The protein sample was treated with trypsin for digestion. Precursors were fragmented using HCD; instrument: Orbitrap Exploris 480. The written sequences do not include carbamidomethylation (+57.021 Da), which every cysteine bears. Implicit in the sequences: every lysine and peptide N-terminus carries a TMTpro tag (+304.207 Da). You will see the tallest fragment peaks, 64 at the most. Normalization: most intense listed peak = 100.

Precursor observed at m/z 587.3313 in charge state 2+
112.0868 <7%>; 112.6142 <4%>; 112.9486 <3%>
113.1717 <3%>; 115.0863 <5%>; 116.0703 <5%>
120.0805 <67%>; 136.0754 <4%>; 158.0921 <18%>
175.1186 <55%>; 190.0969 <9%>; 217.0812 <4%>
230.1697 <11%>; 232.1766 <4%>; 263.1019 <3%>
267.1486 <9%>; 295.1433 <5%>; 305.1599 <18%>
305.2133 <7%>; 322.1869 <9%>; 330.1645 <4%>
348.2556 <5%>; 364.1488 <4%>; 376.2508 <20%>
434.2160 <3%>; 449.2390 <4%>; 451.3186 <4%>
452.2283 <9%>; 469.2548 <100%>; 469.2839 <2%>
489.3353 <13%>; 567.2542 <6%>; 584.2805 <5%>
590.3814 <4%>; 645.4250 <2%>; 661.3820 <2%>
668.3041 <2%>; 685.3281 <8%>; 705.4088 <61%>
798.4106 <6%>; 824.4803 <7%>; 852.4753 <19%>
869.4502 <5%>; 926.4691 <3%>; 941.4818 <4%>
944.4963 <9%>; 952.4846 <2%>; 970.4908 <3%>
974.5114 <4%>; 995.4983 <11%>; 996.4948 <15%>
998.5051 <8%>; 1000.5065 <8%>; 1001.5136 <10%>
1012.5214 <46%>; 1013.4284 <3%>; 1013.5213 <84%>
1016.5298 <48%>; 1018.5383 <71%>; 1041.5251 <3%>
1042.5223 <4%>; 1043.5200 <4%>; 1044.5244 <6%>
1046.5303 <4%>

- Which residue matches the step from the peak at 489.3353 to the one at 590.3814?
  With a residue mass of 101.0477, threonine (T) matches the gap of 101.0461.

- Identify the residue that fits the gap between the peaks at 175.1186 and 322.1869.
  gap=147.0683; residue=phenylalanine (F); residue mass=147.0684

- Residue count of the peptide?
  Peptide length = 7 residues.

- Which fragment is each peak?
  175.1186 [y1 +R] | 322.1869 [y2 +F] | 469.2548 [y3 +F] | 584.2805 [y4 +D] | 685.3281 [y5 +T] | 798.4106 [y6 +L] | 376.2508 [b1 +A] | 489.3353 [b2 +L] | 590.3814 [b3 +T] | 705.4088 [b4 +D] | 852.4753 [b5 +F] | 158.0921 [y1-NH3] | 305.1599 [y2-NH3] | 452.2283 [y3-NH3] | 567.2542 [y4-NH3] | 668.3041 [y5-NH3] | 348.2556 [a1] | 824.4803 [a5] | 217.0812 [internal TD] | 263.1019 [internal DF] | 267.1486 [internal FF-CO] | 295.1433 [internal FF] | 330.1645 [internal LTD] | 364.1488 [internal TDF] | 112.0868 [imm R-NH3] | 120.0805 [imm F] | 305.2133 [cleaved tag]

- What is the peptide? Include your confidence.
  ALTDFFR
Confidence: 0.99

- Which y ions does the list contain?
  y1, y2, y3, y4, y5 and y6.

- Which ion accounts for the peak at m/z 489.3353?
  m/z 489.3353 is assigned as b2, that is, the first 2 residues (AL), charge 1+.

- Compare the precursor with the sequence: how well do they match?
  Calculated m/z: 587.3330; error: -2.9 ppm.